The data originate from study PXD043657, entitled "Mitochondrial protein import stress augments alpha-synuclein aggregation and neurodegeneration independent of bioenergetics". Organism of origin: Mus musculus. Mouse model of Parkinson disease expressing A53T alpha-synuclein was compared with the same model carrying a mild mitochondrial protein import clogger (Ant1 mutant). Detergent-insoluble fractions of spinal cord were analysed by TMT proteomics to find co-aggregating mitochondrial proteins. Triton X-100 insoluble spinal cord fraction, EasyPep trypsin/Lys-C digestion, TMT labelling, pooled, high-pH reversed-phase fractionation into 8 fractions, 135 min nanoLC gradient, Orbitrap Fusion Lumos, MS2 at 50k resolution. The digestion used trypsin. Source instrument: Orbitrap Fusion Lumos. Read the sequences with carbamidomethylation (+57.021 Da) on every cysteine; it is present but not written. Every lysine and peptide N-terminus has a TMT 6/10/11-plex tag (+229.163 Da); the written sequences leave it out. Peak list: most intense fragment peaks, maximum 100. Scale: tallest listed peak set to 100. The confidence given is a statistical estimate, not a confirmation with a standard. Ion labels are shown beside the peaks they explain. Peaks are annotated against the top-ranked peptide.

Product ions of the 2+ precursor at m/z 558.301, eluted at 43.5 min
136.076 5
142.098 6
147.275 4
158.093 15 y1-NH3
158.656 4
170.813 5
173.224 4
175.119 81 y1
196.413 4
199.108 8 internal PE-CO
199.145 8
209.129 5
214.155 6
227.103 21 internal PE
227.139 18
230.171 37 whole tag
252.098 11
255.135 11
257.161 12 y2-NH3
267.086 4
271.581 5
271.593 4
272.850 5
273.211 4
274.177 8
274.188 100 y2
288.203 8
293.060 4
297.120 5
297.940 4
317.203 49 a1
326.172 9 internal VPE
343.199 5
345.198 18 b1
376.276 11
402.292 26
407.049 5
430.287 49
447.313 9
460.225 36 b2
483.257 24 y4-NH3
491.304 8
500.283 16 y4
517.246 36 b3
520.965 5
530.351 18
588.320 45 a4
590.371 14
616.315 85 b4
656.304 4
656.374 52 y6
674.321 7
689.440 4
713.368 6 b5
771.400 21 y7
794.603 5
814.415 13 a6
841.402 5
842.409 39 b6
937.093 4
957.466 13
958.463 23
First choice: DDGVPEVR
Assignment confidence: 0.99
Modifications: only the fixed ones
Chemical formula: C44[13C]4H79N12[15N]O17
Intensity explained: 67%
Source protein: Neurosecretory protein VGF (Vgf, Q0VGU4)
Location: 54-61
Order not fixed by the main ion series: none